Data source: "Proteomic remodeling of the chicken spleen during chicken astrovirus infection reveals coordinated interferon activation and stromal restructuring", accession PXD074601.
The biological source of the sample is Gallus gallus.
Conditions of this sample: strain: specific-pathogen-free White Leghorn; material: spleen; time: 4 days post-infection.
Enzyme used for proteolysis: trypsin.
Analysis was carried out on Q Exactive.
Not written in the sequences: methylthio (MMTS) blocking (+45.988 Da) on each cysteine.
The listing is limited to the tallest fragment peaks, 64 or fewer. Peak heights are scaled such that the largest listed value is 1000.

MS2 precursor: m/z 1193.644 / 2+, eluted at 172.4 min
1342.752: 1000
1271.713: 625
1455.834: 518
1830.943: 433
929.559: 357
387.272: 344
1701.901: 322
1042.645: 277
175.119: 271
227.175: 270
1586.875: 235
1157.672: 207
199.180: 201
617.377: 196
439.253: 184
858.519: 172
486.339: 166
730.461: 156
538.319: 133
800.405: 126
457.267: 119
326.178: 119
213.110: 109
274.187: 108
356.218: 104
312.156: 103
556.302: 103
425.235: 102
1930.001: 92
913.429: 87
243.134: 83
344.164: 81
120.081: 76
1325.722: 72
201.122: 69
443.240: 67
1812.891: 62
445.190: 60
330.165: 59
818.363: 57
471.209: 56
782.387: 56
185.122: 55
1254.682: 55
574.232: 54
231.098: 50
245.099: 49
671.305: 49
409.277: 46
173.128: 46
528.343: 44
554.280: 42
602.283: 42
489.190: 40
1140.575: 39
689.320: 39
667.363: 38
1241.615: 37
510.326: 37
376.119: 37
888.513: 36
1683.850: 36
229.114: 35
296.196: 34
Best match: LLETVEDMLANDIAQLMVLVR (99%)
Modifications: none | Share of listed intensity explained: 83% | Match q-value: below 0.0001 | Precursor neutral mass: 2385.273 Da
Identified fragments: y1+ 175.12 | y2+ 274.19 | y3+ 387.27 | y4+ 486.34 | y5+ 617.38 | y6+ 730.46 | y7+ 858.52 | y8+ 929.56 | y9+ 1042.65 | y10+ 1157.67 | y11+ 1271.71 | y12+ 1342.75 | y13+ 1455.83 | y14+ 1586.88 | y15+ 1701.90 | y16+ 1830.94 | y17+ 1930.00 | b2+ 227.18 | b3+ 356.22 | b4+ 457.27 | b7+ 800.41 | y11-NH3+ 1254.68 | y12-NH3+ 1325.72 | b4-H2O+ 439.25 | b5-H2O+ 538.32 | b6-H2O+ 667.36 | b7-H2O+ 782.39 | b8-H2O+ 913.43 | a2+ 199.18 | int. TV-CO 173.13 | int. TV 201.12 | int. ET 231.10 | int. LE 243.13 | int. ETV-H2O 312.16 | int. ETV 330.17 | int. EDM 376.12 | int. TVED 445.19